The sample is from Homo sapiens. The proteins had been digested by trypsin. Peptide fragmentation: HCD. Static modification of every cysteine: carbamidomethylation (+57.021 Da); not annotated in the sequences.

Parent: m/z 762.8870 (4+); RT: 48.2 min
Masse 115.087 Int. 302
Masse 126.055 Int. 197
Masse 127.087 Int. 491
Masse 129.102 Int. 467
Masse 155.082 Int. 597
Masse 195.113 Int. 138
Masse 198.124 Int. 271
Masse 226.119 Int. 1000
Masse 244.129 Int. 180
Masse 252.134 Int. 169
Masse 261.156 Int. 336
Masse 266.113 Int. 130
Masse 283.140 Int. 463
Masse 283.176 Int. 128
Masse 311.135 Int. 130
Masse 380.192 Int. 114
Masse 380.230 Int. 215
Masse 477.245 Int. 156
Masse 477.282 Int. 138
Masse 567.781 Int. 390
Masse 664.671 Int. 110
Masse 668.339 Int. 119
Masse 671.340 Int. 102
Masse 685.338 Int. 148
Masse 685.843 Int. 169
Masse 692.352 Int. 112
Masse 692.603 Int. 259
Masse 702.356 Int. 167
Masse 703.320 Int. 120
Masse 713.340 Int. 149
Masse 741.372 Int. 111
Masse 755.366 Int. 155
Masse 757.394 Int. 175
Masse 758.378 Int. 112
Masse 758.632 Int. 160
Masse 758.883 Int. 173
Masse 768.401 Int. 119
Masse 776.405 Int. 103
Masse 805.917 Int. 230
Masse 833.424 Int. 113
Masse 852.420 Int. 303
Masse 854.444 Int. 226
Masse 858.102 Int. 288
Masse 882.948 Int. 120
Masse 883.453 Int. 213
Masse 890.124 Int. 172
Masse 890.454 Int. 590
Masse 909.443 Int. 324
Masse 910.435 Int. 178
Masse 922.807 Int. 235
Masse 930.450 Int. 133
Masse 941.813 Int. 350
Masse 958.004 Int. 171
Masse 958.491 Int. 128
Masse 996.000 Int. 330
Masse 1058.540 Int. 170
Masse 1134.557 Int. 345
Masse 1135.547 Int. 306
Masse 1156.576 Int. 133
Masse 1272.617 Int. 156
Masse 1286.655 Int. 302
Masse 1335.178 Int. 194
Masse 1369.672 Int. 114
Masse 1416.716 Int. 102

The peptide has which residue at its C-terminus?
Lysine, written K.

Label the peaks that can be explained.
127.087 (internal GP-CO), 129.102 (y1-H2O), 155.082 (internal GP), 195.113 (internal PP), 198.124 (a2), 226.119 (b2), 244.129 (y2-NH3), 252.134 (internal GPP), 261.156 (y2), 266.113 (b3-NH3), 283.140 (b3), 283.176 (internal PGK), 380.192 (b4), 380.230 (internal PPGK), 477.245 (b5), 477.282 (internal PPPGK), 567.781 (y11^2), 671.340 (b14^2), 685.338 (b7-NH3), 692.352 (y28^4), 692.603 (y28^4 13C), 702.356 (b7), 741.372 (b8-H2O), 755.366 (y7), 757.394 (y15^2), 758.378 (precursor-H2O^4), 758.632 (precursor-NH3^4), 758.883 (precursor-NH3^4 13C), 805.917 (y16^2), 852.420 (y8), 854.444 (y17^2), 858.102 (y26^3), 882.948 (y18^2), 883.453 (y18^2 13C), 890.454 (y27^3), 909.443 (y9), 922.807 (y28^3), 930.450 (b10), 941.813 (y29^3), 958.004 (b20^2), 996.000 (y20^2), 1058.540 (b11), 1134.557 (y11), 1286.655 (y26^2), 1335.178 (y27^2), 1416.716 (y14)

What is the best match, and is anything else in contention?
{"PQGPPPQGGNKPQ[+0.9840]GPPPPGKPQGPPPQGDNK": "98%"}